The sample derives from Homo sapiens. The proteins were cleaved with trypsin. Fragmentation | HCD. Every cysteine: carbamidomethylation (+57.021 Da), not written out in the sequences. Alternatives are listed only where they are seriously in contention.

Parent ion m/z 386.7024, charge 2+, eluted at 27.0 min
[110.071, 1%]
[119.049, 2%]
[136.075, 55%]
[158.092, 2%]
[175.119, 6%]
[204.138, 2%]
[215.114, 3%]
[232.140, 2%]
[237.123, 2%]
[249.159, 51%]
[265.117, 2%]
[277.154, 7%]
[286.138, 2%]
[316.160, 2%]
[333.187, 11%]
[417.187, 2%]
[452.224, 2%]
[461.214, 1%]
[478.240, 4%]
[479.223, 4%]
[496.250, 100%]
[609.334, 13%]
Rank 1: YIYTGR, low, 50%; else YLYTGR, low, 50%
Matched peaks for the leading candidate:
y1	175.12
y2	232.14
y3	333.19
y4	496.25
y5	609.33
b2	277.15
y1-17	158.09
y2-17	215.11
y3-17	316.16
y4-18	478.24
y4-17	479.22
a2	249.16
internal YT-28	237.12
internal YT	265.12
immonium Y	136.08